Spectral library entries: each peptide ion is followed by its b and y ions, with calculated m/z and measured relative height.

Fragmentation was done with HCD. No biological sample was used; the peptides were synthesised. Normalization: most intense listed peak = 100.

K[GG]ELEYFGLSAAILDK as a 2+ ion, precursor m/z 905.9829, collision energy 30
147.113 25 <y1+>
262.140 41 <y2+>
372.188 65 <b2+>
375.224 55 <y3+>
485.272 65 <b3+>
488.308 25 <y4+>
559.345 35 <y5+>
591.295 10 <b9++>
614.314 33 <b4+>
630.382 17 <y6+>
662.333 10 <b11++>
717.414 52 <y7+>
777.378 39 <b5+>
830.498 15 <y8+>
887.520 75 <y9+>
924.446 31 <b6+>
981.468 14 <b7+>
1034.588 100 <y10+>
1197.651 71 <y11+>
1323.658 13 <b11+>
1326.694 58 <y12+>
1439.778 49 <y13+>
1568.821 12 <y14+>

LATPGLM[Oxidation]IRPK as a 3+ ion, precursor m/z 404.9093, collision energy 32
147.113 2 <y1+>
185.128 35 <b2+>
244.166 10 <y2+>
286.176 5 <b3+>
330.697 3 <y5++>
387.239 5 <y6++>
400.267 5 <y3+>
415.749 10 <y7++>
464.276 100 <y8++>
513.351 18 <y4+>
514.800 8 <y9++>
660.386 19 <y5+>
773.470 6 <y6+>
830.492 27 <y7+>
927.544 7 <y8+>

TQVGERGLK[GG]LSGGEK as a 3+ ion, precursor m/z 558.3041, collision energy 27
147.113 1 <y1+>
230.114 28 <b2+>
329.182 4 <b3+>
390.198 1 <y4+>
477.230 3 <y5+>
579.833 2 <y10++>
590.314 3 <y6+>
644.354 2 <y11++>
672.865 46 <y12++>
722.399 100 <y13++>
786.429 4 <y14++>
832.452 1 <y7+>

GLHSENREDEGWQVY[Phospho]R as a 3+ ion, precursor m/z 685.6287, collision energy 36
171.113 4 <b2+>
175.119 42 <y1+>
308.172 20 <b3+>
418.149 14 <y2+>
517.217 22 <y3+>
519.734 4 <b9++>
645.276 13 <y4+>
766.320 15 <y11++>
830.841 10 <y12++>
831.355 15 <y5+>
874.357 100 <y13++>
888.376 23 <y6+>
942.887 15 <y14++>
1017.419 15 <y7+>
1132.446 8 <y8+>

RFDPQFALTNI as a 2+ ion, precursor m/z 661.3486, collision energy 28
132.102 5 <y1+>
246.145 40 <y2+>
304.177 2 <b2+>
322.661 5 <b5++>
347.193 22 <y3+>
396.195 44 <b6++>
419.204 42 <b3+>
431.714 59 <b7++>
460.277 7 <y4+>
488.256 15 <b8++>
531.314 2 <y5+>
538.780 25 <b9++>
595.801 2 <b10++>
644.315 44 <b5+>
678.382 1 <y6+>
791.383 51 <b6+>
862.421 100 <b7+>
903.493 2 <y8+>
975.505 78 <b8+>
1076.552 45 <b9+>
1190.595 14 <b10+>

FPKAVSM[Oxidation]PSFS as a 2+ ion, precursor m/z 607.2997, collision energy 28
106.050 6 <y1+>
245.128 13 <b2+>
253.118 74 <y2+>
340.150 5 <y3+>
373.223 13 <b3+>
389.202 29 <b7++>
437.203 100 <y4+>
437.728 6 <b8++>
444.261 10 <b4+>
481.244 65 <b9++>
533.766 10 <y10++>
543.329 32 <b5+>
554.778 14 <b10++>
584.238 3 <y5+>
630.361 17 <b6+>
671.271 3 <y6+>
777.396 99 <b7+>
841.376 2 <y8+>
874.449 2 <b8+>
961.481 34 <b9+>
969.471 6 <y9+>
1066.524 3 <y10+>

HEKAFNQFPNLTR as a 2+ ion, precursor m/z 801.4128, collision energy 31
175.119 15 <y1+>
267.109 100 <b2+>
276.167 8 <y2+>
395.204 15 <b3+>
466.241 12 <b4+>
600.346 45 <y5+>
613.309 8 <b5+>
668.362 32 <y11++>
727.352 8 <b6+>
732.883 20 <y12++>
747.415 25 <y6+>
855.411 8 <b7+>
875.473 18 <y7+>
989.516 30 <y8+>
1002.479 12 <b8+>
1136.585 40 <y9+>
1207.622 60 <y10+>
1335.717 60 <y11+>
1464.759 15 <y12+>

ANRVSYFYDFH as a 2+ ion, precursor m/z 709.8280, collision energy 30
156.077 100 <y1+>
303.145 54 <y2+>
342.188 6 <b3+>
418.172 11 <y3+>
441.257 3 <b4+>
528.289 4 <b5+>
558.759 2 <b9++>
581.235 7 <y4+>
691.352 8 <b6+>
728.304 3 <y5+>
838.421 14 <b7+>
891.367 2 <y6+>
978.399 2 <y7+>
1001.484 9 <b8+>
1077.468 2 <y8+>
1116.511 93 <b9+>
1263.579 30 <b10+>

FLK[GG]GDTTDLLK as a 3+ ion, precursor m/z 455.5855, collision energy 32
147.113 70 <y1+>
187.144 2 <y3++>
244.658 1 <y4++>
252.152 2 <b3++>
260.197 59 <y2+>
261.160 22 <b2+>
295.181 7 <y5++>
338.177 4 <b5++>
373.281 41 <y3+>
388.701 2 <b6++>
403.219 2 <y7++>
488.308 100 <y4+>
503.298 24 <b3+>
552.798 12 <y9++>
560.319 5 <b4+>
589.356 78 <y5+>
609.340 3 <y10++>
675.346 16 <b5+>
690.403 29 <y6+>
776.394 10 <b6+>
805.430 8 <y7+>
862.452 38 <y8+>
992.468 4 <b8+>

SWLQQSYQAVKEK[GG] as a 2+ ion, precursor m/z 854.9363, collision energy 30
261.156 27 <y1+>
274.119 100 <b2+>
387.203 26 <b3+>
390.198 11 <y2+>
515.261 11 <b4+>
518.293 81 <y3+>
617.362 24 <y4+>
643.320 9 <b5+>
661.839 5 <y10++>
688.399 30 <y5+>
718.381 8 <y11++>
730.352 5 <b6+>
816.457 13 <y6+>
979.521 25 <y7+>
1066.553 49 <y8+>
1092.511 6 <b9+>
1191.579 4 <b10+>
1194.611 29 <y9+>
1322.670 18 <y10+>
1435.754 7 <y11+>
1448.717 4 <b12+>